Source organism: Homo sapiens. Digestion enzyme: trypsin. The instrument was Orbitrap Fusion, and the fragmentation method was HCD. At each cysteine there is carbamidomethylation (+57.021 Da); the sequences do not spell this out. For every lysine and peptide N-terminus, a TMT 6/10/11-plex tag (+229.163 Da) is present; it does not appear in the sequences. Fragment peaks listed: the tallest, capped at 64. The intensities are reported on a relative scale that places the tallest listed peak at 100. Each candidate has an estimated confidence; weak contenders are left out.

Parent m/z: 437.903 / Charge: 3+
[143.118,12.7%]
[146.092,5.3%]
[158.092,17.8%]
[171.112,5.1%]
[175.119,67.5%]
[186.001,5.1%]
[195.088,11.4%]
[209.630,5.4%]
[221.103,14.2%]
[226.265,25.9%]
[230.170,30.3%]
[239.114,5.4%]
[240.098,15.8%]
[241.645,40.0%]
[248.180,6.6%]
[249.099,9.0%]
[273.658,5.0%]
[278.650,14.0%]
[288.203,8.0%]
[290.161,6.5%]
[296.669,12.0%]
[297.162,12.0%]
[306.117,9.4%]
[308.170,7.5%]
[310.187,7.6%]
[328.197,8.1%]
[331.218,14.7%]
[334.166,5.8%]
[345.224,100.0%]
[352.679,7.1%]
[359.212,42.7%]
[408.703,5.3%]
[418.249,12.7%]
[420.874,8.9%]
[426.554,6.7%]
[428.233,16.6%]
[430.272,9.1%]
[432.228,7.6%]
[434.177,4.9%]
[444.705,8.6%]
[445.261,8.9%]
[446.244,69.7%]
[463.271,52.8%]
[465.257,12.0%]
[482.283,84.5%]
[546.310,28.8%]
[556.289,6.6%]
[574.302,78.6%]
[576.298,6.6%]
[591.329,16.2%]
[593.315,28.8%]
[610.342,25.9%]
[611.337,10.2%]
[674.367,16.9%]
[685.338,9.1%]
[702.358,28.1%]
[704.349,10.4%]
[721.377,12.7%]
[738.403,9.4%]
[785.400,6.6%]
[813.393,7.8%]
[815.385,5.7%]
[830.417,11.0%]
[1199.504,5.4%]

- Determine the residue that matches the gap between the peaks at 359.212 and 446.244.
  The gap amounts to 87.032; the matching residue is serine (S) at residue mass 87.032.

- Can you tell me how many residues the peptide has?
  Residue count: 9.

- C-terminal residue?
  Arginine (R)

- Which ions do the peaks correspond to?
  143.118: internal-GL-CO, 158.092: y1-NH3, 171.112: internal-GL, 175.119: y1, 195.088: internal-HG, 230.170: tag ion, 241.645: y4++, 288.203: y2, 297.162: y5-NH3++, 308.170: internal-HGL, 328.197: y3-NH3, 331.218: a1, 345.224: y3, 359.212: b1, 418.249: a2, 428.233: b2-H2O, 432.228: prec-NH3+++, 446.244: b2, 465.257: y4-NH3, 482.283: y4, 546.310: a3, 556.289: b3-H2O, 574.302: b3, 593.315: y5-NH3, 610.342: y5, 674.367: a4, 685.338: b4-NH3, 702.358: b4, 721.377: y6-NH3, 738.403: y6, 813.393: b5-NH3, 830.417: b5

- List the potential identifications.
  ESQQQHGLR [99%]

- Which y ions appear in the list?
  y1, y2, y3, y4, y5 and y6.

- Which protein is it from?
  Signal recognition particle subunit SRP68 (SRP68, Q9UHB9), residues 68 to 76.